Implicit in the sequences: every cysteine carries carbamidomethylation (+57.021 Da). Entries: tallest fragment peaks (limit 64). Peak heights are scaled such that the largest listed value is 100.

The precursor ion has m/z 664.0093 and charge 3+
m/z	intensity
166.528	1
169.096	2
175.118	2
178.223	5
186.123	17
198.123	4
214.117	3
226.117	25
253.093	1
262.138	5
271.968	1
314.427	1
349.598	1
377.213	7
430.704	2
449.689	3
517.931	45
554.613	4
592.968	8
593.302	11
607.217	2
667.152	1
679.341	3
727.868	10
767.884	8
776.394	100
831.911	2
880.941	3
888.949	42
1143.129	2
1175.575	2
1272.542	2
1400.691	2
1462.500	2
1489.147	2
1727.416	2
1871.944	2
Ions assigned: y1 at 175.118; y3 at 377.213; y12^2 at 679.341; y13^2 at 727.868; y14^2 at 776.394; y16^2 at 888.949; y16^3 at 592.968; b2 at 214.117; y14-NH3^2 at 767.884; y15-NH3^2 at 831.911; a2 at 186.123; int PA at 169.096; int PQ-CO at 198.123; int PQ at 226.117; y16^3 iso1 at 593.302
Top hit: NVPQPPAQPQRPSTDTTR (good)
Formula: C83H136N28O29
Monoisotopic mass: 1989.0028 Da
Precursor mass error: +1.6 ppm
Intensity explained: 73%
Source protein: Trehalose monomycolate exporter MmpL3 (mmpL3, A0QP27)
Protein positions: 907-924
Organism: Mycolicibacterium smegmatis
Residues whose order the peaks leave open: N1-V2, P3-Q4, A7-D15

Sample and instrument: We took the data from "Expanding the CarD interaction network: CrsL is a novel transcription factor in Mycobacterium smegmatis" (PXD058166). Source species: Mycolicibacterium smegmatis. Sample conditions: material: cells; genotype: ApeB-FLAG; treatment: anhydrotetracycline induction; dose: 10 ng/mL anhydrotetracycline; time: stationary phase (24 h); medium: Middlebrook 7H9 with 0.2% glycerol and 0.05% Tween 80; extract: anti-FLAG immunoprecipitation eluate. enzyme=trypsin. Fragmentation was carried out by HCD, with Orbitrap Fusion Lumos as the instrument.